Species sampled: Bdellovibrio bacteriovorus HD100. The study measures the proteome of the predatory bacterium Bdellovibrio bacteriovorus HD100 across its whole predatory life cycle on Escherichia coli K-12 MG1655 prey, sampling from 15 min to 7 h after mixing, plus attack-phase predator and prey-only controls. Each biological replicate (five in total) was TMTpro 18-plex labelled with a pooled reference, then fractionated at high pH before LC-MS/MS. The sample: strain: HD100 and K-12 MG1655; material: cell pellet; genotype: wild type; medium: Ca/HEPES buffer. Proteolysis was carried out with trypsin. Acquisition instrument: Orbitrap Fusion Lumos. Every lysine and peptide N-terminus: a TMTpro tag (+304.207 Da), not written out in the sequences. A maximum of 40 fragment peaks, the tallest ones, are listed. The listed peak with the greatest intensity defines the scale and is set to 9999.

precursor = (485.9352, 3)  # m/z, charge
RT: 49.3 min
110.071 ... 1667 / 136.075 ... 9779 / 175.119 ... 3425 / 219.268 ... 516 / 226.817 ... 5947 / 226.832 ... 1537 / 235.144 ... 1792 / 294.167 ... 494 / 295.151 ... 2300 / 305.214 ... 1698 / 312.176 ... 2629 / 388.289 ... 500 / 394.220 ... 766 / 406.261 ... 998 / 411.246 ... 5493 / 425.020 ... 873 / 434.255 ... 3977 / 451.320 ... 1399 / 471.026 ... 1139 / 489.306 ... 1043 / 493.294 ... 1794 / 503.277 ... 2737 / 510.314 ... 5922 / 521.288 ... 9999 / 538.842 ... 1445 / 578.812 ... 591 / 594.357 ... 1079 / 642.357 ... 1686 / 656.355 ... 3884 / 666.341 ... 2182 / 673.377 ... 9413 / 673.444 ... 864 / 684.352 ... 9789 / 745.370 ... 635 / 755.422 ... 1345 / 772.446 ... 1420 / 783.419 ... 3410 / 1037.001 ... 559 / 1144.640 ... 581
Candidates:
* ESYVYVVHR [very high]
Modifications: only the fixed ones
Calculated monoisotopic mass: 1454.7843 Da
Intensity explained: 79%
Cleavages seen: 8 of 8
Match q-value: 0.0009
Protein: histidine kinase (torS, Q6MQG9)
Residues: 122-130
Taxon: Bdellovibrio bacteriovorus
Precursor neutral mass: 1454.784 Da
Peak identities:
521.288: b2
684.352: b3
136.075: imm Y
673.377: y5
510.314: y4
411.246: y3
434.255: b1
656.355: a3
175.119: y1
783.419: b4
503.277: b2-18
312.176: y2
295.151: y2-17
666.341: b3-18
493.294: a2
305.214: intact tag
110.071: imm H
772.446: y6
755.422: y6-17
406.261: a1
394.220: y3-17
294.167: y2-18